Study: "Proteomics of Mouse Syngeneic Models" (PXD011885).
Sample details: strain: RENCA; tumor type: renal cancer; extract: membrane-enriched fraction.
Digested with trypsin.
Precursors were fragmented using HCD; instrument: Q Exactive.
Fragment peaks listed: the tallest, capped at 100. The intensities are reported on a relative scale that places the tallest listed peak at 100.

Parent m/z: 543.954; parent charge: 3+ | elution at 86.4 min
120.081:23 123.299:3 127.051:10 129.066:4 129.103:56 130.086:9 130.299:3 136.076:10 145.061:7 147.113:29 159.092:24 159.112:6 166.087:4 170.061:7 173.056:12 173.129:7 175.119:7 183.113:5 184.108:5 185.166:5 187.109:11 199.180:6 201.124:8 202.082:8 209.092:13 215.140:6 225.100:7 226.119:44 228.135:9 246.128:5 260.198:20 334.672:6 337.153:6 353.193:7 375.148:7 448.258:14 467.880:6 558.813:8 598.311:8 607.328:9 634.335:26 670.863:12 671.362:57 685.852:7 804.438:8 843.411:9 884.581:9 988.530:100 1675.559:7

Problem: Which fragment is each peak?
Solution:
129.103	y1-18
130.086	y1-17
145.061	a2
147.113	y1
159.092	imm W
173.056	b2
228.135	VQ internal
260.198	y2
375.148	WGM internal
448.258	y4
558.813	y10(2+)
607.328	y11-17(2+)
634.335	y5
670.863	y12-18(2+)
671.362	y12-17(2+)
804.438	y7
988.530	y9

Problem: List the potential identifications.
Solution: GDVQNKPSGLWGMLK [high, 99%]

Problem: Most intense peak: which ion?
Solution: That's y9 at m/z 988.530, in other words the last 9 residues (PSGLWGMLK), charge 1+.

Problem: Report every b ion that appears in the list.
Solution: b2.

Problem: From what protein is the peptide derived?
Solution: Golgi pH regulator (Gpr89, Q8BS95), residues 218 to 232.

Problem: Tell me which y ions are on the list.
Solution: y1, y2, y4, y5, y7, y9 and y10.